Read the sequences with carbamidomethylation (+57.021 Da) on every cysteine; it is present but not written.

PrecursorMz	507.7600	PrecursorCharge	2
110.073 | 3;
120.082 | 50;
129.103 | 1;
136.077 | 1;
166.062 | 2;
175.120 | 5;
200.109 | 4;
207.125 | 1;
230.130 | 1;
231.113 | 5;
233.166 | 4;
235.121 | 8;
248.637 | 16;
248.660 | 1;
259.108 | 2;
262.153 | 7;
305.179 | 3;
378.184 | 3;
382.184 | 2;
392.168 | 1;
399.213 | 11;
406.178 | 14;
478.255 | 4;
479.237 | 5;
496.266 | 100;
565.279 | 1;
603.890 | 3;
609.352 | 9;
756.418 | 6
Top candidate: [Gln->pyro-Glu]-QFFLPHSR, 90%
Modifications: cyclisation to pyroglutamate on the N-terminus | Mass error: -2.8 ppm | Explained intensity: 93% | Bonds covered: 6 of 7 | From protein: Peroxisomal sarcosine oxidase (PIPOX, Q9P0Z9) | Protein's organism: Homo sapiens | Measured neutral mass: 1013.505 Da | Residues the ladder does not order: Q1-F2
Fragment annotation:
175.120  y1
262.153  y2
399.213  y3
496.266  y4
248.637  y4^2+
609.352  y5
305.179  y5^2+
756.418  y6
259.108  b2
406.178  b3
382.184  y3-NH3
478.255  y4-H2O
479.237  y4-NH3
231.113  a2
378.184  a3
207.125  internal PH-CO
235.121  internal PH
110.073  Imm-H
120.082  Imm-F

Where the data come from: Species of origin: Homo sapiens. Peptide fragmentation: HCD.